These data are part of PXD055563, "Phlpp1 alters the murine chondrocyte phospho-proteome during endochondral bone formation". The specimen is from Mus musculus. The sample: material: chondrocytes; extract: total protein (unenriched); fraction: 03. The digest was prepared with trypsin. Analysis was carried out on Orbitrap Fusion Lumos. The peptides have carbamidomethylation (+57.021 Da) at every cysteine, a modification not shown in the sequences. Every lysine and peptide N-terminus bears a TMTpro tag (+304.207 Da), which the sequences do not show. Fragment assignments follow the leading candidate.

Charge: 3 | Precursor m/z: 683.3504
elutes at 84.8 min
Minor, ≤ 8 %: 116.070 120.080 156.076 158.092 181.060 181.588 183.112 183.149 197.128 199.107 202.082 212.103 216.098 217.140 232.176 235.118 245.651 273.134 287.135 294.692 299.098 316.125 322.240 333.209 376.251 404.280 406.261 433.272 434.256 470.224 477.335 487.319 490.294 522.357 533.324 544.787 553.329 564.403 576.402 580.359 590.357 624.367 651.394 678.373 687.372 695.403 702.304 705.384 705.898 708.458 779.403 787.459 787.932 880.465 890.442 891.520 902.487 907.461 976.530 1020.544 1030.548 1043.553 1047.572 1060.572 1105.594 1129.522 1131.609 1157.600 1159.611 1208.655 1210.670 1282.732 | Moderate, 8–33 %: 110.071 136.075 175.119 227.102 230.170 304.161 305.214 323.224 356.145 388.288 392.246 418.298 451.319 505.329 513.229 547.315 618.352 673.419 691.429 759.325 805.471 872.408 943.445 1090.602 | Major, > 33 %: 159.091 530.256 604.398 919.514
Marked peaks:
* 175.119 = y1 +R
* 304.161 = y2 +E
* 530.256 = y4 +PE
* 702.304 = y6 +GD
* 759.325 = y7 +G
* 872.408 = y8 +L
* 943.445 = y9 +A
* 1129.522 = y10 +W
* 392.246 = b1 +S
* 505.329 = b2 +I
* 604.398 = b3 +V
* 691.429 = b4 +S
* 805.471 = b5 +N
* 919.514 = b6 +N
* 1105.594 = b7 +W
* 158.092 = y1-NH3
* 287.135 = y2-NH3
* 513.229 = y4-NH3
* 487.319 = b2-H2O
* 673.419 = b4-H2O
* 787.459 = b5-H2O
* 902.487 = b6-NH3
* 1159.611 = b8-NH3
* 477.335 = a2
* 576.402 = a3
* 891.520 = a6
* 199.107 = int PE-CO
* 202.082 = int SN
* 227.102 = int PE
* 316.125 = int SNN
* 356.145 = int PEE
* 159.091 = imm. W
* 305.214 = cleaved tag
Candidates:
- SIVSNNWALGGDPEER [99%]
Elemental formula: C82[13C]7H139N23[15N]2O30
Precursor mass error: -0.1 ppm
Share of listed intensity explained: 60%
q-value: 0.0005
Residues whose order the peaks leave open: G11-D12, P13-E14